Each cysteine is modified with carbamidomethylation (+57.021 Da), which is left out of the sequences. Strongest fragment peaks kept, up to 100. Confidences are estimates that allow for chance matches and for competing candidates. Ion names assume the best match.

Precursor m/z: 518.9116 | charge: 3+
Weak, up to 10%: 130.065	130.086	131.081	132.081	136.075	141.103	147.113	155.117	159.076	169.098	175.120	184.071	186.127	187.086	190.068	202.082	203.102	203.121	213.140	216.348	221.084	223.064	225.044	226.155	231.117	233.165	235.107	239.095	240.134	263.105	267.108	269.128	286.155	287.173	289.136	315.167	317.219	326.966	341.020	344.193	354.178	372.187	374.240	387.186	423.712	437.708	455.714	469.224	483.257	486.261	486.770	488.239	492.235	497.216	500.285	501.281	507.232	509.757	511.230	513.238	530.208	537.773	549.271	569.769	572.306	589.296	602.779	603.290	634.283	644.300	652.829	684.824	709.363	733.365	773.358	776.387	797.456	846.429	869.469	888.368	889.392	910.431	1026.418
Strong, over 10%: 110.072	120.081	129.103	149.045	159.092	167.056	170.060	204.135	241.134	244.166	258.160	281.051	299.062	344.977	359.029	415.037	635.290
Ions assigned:
147.113	y1
244.166	y2
549.271	y5
773.358	y7
387.186	y7++
455.714	y8++
569.769	y10++
635.290	y11++
684.824	y12++
286.155	b2
129.103	y1-H2O
130.086	y1-NH3
226.155	y2-H2O
572.306	y6-CH4SO
709.363	y7-CH4SO
423.712	y8-CH4SO++
511.230	y9-H2O++
537.773	y10-CH4SO++
603.290	y11-CH4SO++
652.829	y12-CH4SO++
258.160	a2
513.238	precursor-NH3+++
497.216	int MVEH
110.072	imm. H
159.092	imm. W
Best match: WVMVEHHSSAM(+15.99)PK
Assignment confidence: very high, 99%
Alternative assignments: none in contention
Mods: oxidation on M11
Error: +0.7 ppm
Share of listed intensity explained: 30%
Cleavages seen: 8 of 12
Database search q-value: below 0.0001
Measured neutral mass: 1553.713 Da
Stretches of unproven order: V4-E5, H7-S8, S9-M11

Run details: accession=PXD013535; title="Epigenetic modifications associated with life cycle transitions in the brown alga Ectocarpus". Sample species: Ectocarpus siliculosus. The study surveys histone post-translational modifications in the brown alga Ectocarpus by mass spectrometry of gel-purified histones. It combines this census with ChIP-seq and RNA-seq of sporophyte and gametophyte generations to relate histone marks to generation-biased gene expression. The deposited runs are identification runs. Sample details: strain: Ec32; material: histones from isolated nuclei; extract: acid-extracted histones, SDS-PAGE gel band, protease digest. Protein digestion was performed with trypsin. Fragment spectra were generated by HCD and measured on Q Exactive HF-X.